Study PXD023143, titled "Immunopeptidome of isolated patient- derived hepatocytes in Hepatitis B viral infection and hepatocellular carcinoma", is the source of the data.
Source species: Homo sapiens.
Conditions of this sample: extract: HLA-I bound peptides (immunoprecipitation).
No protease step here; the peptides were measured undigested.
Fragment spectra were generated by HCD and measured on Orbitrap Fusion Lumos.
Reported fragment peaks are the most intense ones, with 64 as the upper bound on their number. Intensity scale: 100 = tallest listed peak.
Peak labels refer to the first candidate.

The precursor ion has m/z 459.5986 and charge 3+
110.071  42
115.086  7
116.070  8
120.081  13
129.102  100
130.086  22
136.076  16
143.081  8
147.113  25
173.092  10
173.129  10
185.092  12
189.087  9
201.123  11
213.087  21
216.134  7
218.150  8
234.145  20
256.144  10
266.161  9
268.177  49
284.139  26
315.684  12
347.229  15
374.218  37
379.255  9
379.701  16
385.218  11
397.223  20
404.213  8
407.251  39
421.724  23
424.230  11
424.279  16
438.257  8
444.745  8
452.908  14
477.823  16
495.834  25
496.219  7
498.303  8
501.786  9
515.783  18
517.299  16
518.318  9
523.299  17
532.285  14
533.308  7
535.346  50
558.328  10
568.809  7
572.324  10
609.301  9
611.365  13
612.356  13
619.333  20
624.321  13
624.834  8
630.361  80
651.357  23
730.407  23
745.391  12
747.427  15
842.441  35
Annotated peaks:
  147.11 y1 +K
  234.15 y2 +S
  347.23 y3 +L
  533.31 y4 +W
  630.36 y5 +P
  315.68 y5²⁺
  745.39 y6 +D
  842.44 y7 +P
  421.72 y7²⁺
  407.25 b3 +RIH
  535.35 b4 +K
  268.18 b4²⁺
  747.43 b6 +PD
  374.22 b6²⁺
  515.78 b8²⁺ +PW
  572.32 b9²⁺ +L
  129.10 y1-H2O
  130.09 y1-NH3
  216.13 y2-H2O
  612.36 y5-H2O
  518.32 b4-NH3
  379.26 a3
  173.13 int(LS-CO)
  185.09 int(PD-CO)
  201.12 int(LS)
  213.09 int(PD)
  256.14 int(PW-CO)
  266.16 int(HK)
  284.14 int(PW)
  397.22 int(PWL)
  496.22 int(PDPW)
  609.30 int(PDPWL)
  110.07 immonium H
Leading candidate: RIHKPDPWLSK (firm)
Monoisotopic mass: 1375.7725 Da | Error: +1.1 ppm | Backbone bonds with an ion: 8 of 10 | Stretches of unproven order: R1-H3